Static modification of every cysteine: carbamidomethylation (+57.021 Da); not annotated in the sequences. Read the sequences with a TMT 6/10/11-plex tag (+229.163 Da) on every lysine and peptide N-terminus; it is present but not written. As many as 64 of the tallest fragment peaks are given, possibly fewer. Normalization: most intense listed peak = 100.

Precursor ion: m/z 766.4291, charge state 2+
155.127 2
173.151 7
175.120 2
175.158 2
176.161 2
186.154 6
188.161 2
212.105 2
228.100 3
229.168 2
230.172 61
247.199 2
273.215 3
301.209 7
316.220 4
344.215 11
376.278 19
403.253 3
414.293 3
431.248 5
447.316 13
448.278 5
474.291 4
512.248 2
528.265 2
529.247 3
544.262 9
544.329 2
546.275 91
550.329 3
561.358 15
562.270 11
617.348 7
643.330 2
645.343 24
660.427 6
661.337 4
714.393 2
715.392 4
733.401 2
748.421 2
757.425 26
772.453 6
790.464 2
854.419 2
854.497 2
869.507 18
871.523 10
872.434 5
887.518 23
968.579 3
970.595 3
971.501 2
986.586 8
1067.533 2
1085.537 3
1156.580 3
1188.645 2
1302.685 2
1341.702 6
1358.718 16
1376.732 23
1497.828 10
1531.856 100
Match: NSDVP[Oxidation]NVNAK, tentative
Precursor neutral mass: 1530.844 Da
Ions assigned:
228.100,internal P[Oxidation]N
230.172,intact tag
316.220,a1
344.215,b1
376.278,y1
403.253,a2
431.248,b2
447.316,y2
512.248,internal P[Oxidation]NVNA
528.265,b3-H2O
529.247,b3-NH3
544.329,y3-NH3
546.275,b3
561.358,y3
617.348,a4
645.343,b4
660.427,y4
757.425,parent-H2O++
854.419,b6-H2O
872.434,b6
887.518,y6
971.501,b7
986.586,y7
1067.533,b8-H2O
1085.537,b8
1156.580,b9
1188.645,y9
1531.856,parent

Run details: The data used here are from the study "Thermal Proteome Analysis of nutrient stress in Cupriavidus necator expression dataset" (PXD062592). The material is from Cupriavidus necator H16. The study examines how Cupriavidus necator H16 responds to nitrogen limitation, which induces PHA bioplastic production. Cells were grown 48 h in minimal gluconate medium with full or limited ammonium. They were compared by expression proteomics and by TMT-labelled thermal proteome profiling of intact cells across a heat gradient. Peptides were generated by digestion with trypsin. The experiment used Q Exactive as its mass spectrometer. Peaks come from MaxQuant's processed lists, in which most multiply charged fragments are given as 1+.